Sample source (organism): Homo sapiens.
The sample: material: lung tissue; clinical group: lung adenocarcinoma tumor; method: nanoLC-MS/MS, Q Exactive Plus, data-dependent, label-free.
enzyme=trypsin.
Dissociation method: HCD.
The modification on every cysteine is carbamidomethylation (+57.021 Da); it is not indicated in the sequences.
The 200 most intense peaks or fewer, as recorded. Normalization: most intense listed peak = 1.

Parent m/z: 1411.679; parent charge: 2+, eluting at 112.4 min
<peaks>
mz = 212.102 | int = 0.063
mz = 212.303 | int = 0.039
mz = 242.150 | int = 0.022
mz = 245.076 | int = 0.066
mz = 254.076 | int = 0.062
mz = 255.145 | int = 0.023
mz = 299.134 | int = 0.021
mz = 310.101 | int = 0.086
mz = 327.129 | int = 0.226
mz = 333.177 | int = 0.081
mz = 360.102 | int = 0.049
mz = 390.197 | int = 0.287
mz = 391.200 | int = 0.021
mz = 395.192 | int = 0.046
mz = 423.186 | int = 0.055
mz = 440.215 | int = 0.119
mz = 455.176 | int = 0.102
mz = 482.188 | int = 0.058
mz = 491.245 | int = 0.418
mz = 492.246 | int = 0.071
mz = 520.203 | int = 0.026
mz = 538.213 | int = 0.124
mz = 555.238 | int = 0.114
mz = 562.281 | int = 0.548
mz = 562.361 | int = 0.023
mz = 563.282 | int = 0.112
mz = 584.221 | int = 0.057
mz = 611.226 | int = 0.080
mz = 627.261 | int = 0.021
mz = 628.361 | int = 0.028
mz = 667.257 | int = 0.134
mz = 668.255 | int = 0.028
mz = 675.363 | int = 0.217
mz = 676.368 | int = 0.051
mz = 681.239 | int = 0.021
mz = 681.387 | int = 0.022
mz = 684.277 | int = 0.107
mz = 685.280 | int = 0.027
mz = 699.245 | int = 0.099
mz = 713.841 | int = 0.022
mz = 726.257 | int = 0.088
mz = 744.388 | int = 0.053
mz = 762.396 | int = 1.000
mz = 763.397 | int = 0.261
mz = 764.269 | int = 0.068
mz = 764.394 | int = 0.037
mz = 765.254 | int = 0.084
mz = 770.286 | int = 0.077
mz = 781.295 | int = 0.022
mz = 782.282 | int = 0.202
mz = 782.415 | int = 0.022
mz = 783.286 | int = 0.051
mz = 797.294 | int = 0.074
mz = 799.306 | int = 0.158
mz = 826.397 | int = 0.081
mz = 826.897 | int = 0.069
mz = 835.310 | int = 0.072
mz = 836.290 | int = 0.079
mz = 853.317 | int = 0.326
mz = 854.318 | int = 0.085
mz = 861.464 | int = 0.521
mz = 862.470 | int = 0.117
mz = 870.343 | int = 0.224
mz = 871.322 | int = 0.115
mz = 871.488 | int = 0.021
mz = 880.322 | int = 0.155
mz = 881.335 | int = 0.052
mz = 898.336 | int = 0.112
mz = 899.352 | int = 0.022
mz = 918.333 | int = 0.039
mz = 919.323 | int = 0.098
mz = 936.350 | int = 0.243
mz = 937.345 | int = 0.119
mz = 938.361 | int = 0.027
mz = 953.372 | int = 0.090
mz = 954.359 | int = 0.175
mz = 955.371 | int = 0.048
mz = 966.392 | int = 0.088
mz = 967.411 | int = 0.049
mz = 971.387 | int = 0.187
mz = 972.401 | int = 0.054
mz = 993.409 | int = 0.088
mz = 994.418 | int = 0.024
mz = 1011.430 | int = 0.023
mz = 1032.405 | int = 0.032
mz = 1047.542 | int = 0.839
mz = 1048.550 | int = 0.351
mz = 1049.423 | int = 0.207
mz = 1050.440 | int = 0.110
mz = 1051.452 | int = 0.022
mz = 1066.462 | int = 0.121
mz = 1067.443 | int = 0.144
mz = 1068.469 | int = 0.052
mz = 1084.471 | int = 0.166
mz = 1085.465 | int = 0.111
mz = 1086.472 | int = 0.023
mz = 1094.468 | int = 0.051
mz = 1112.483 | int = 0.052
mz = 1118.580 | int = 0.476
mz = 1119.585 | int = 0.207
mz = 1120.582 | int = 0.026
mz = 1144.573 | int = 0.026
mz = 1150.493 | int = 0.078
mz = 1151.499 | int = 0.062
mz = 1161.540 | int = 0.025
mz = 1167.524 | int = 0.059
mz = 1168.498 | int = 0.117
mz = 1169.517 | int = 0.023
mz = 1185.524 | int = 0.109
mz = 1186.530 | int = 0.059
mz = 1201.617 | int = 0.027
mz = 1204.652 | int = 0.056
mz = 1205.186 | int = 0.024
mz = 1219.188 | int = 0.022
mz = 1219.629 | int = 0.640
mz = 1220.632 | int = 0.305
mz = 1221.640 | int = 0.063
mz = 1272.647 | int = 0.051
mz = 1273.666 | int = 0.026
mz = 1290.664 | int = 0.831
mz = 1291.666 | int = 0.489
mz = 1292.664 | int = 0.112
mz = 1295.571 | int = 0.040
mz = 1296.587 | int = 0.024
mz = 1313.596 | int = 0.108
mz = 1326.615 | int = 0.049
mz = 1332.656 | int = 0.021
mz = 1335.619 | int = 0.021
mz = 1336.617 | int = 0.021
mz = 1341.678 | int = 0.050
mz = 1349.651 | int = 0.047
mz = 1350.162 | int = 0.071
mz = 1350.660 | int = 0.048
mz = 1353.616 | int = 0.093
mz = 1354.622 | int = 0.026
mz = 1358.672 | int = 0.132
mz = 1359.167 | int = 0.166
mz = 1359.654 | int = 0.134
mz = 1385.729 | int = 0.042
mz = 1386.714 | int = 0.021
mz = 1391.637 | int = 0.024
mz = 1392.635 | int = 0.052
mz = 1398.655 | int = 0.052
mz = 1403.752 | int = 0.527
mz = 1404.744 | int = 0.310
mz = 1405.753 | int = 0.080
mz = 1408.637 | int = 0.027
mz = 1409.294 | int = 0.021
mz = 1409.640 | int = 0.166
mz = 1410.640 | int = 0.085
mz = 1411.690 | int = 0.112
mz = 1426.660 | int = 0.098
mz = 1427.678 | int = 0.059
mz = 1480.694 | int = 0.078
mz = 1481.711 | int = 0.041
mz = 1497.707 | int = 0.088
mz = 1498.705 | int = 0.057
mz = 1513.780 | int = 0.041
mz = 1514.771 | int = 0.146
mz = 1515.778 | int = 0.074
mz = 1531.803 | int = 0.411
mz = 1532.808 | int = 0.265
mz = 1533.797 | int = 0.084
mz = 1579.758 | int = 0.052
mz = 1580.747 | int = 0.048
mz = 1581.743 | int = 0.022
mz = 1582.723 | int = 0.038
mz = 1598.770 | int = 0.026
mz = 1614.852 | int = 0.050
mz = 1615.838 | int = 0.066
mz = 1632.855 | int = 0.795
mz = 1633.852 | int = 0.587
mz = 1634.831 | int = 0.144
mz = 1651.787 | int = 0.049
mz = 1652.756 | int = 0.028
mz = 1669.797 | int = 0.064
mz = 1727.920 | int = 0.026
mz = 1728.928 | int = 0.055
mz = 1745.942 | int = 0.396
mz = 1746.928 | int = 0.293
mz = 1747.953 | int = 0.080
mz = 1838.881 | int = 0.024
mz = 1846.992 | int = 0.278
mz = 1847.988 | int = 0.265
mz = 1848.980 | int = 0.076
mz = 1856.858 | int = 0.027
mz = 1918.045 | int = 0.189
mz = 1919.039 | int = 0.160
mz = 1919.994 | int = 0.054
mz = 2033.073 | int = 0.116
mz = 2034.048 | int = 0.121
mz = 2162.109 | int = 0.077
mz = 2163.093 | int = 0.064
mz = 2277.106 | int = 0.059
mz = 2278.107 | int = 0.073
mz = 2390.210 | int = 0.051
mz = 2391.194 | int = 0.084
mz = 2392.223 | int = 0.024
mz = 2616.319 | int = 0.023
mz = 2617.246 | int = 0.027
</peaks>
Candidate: (+42.01)-M(+15.99)QDLDEDATLTQLATAWVSLATGGEK [99%]
Chemical formula: C120H192N30O46S
Cleavages seen: 21 of 25
Measured neutral mass: 2821.343 Da
Order not shown by the fragments: M1-D3, G24-K26
Assignments: 762.40 (y8), 1047.54 (y10), 1290.66 (y13), 1632.86 (y16), 1219.63 (y12), 1633.85 (y16 iso1), 562.28 (y6), 1403.75 (y14), 861.46 (y9), 1291.67 (y13 iso1), 1118.58 (y11), 491.25 (y5), 1531.80 (y15), 1745.94 (y17), 1048.55 (y10 iso1), 1404.74 (y14 iso1), 1220.63 (y12 iso1), 390.20 (y4), 1846.99 (y18), 1847.99 (y18 iso1), 1532.81 (y15 iso1), 763.40 (y8 iso1), 675.36 (y7), 1119.59 (y11 iso1), 1918.05 (y19), 1919.04 (y19 iso1), 1514.77 (y15-NH3), 862.47 (y9 iso1), 2033.07 (y20), 563.28 (y6 iso1), 1292.66 (y13 iso2), 2391.19 (y23 iso1), 333.18 (y3), 1405.75 (y14 iso2), 2162.11 (y21), 1848.98 (y18 iso2), 1515.78 (y15-NH3 iso1), 2278.11 (y22 iso1), 492.25 (y5 iso1), 245.08 (internal DE), 1615.84 (y16-NH3), 1221.64 (y12 iso2), 2277.11 (y22), 1728.93 (y17-NH3), 744.39 (y8-H2O), 1272.65 (y13-H2O), 2390.21 (y23), 676.37 (y7 iso1), 1614.85 (y16-H2O), 360.10 (internal DED), 1385.73 (y14-H2O), 1513.78 (y15-H2O), 764.39 (y8 iso2), 1201.62 (y12-H2O), 1727.92 (y17-H2O), 1120.58 (y11 iso2), 242.15 (internal QL), 391.20 (y4 iso1), 1386.71 (y14-NH3)